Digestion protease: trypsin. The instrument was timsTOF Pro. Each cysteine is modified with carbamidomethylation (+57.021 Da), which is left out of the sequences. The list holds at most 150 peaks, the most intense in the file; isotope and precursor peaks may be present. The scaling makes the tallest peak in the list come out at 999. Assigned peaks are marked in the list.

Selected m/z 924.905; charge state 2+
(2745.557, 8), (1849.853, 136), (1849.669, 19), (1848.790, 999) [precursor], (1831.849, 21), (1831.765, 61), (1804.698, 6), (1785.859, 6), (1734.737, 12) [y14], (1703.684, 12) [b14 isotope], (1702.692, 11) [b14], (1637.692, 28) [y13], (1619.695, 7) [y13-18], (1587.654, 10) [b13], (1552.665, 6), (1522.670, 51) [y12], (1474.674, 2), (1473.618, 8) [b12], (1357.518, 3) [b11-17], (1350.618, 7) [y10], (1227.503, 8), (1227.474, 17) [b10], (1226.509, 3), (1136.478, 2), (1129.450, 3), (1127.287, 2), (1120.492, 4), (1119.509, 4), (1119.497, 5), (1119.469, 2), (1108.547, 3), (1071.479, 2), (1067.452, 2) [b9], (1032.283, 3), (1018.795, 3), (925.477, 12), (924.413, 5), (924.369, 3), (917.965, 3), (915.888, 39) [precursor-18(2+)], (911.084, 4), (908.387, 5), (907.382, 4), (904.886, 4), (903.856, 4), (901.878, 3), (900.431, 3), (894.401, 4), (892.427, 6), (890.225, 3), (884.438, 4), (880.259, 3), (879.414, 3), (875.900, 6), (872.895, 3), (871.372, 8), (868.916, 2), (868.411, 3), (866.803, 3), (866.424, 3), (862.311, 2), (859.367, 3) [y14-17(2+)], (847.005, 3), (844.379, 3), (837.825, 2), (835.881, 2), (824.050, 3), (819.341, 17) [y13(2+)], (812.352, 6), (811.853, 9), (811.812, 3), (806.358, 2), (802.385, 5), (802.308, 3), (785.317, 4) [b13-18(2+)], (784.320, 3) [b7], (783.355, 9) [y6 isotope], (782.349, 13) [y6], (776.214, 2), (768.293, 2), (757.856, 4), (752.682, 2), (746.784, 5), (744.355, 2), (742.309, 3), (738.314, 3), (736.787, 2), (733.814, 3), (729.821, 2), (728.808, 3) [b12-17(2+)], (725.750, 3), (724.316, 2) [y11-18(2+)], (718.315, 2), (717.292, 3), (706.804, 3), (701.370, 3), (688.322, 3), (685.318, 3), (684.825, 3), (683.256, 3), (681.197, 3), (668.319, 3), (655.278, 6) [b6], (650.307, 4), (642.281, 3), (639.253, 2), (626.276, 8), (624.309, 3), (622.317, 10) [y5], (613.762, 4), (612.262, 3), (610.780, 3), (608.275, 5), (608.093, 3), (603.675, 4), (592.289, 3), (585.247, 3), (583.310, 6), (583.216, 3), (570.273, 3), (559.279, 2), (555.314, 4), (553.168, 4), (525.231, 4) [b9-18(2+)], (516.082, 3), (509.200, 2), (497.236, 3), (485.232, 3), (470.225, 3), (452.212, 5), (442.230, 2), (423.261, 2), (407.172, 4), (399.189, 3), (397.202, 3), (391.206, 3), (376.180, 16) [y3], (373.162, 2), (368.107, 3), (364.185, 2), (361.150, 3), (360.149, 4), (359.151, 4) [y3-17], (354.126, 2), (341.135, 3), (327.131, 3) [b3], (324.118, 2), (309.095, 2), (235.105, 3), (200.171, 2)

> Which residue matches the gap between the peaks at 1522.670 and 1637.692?
Gap 115.022: aspartate (D), residue mass 115.027.

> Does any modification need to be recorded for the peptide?
None.

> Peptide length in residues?
It contains 15 residues.

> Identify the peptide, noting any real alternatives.
NPDGDREPWCFVNDK
Conf.: near certain

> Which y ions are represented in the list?
y3, y5, y6, y10, y12, y13 and y14.